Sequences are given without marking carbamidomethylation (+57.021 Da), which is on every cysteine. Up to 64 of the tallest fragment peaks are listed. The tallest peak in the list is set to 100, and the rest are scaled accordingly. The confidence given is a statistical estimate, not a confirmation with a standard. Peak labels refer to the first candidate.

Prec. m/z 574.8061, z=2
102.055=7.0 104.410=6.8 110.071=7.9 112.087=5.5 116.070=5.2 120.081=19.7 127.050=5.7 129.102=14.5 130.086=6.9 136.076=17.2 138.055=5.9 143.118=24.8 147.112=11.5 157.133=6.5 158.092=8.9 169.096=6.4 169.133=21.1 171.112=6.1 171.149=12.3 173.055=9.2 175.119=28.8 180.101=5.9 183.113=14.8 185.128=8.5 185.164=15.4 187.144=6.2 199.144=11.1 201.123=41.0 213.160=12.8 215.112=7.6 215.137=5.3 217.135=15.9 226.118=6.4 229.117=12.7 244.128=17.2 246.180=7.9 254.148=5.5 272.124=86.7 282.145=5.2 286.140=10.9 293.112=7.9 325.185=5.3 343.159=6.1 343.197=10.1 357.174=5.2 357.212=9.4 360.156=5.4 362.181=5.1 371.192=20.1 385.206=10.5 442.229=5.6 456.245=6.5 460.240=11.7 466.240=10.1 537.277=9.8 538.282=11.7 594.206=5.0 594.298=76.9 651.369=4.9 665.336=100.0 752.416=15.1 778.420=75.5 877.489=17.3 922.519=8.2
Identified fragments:
175.119  y_1 +R
466.240  y_4 +SFG
537.277  y_5 +A
594.298  y_6 +G
665.336  y_7 +A
778.420  y_8 +L
877.489  y_9 +V
173.055  b_2 +GD
272.124  b_3 +V
371.192  b_4 +V
158.092  y_1-NH3
215.112  y_2-NH3
362.181  y_3-NH3
244.128  a_3
343.197  a_4
157.133  int(LA-CO)
171.149  int(VV-CO)
185.128  int(LA)
185.164  int(VL-CO)
199.144  int(VV)
213.160  int(VL)
112.087  imm R-NH3
120.081  imm F
Interpretation: GDVVLAGASFGR
P(correct): 99%
Theoretical neutral mass: 1147.5986 Da | Mass error: -0.8 ppm | Intensity explained: 59% | Backbone bonds with an ion: 8 of 11 | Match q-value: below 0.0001 | Protein: Translation initiation factor IF-2 (infB, Q7WHG2) | Location: 703-714 | Measured neutral mass: 1147.598 Da | Order taken from the database: G1-D2, S9-G11

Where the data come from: The sample derives from Bordetella bronchiseptica. Sample conditions: material: cells; medium: Stainer-Scholte medium. Digestion was done with trypsin. Source instrument: Q Exactive.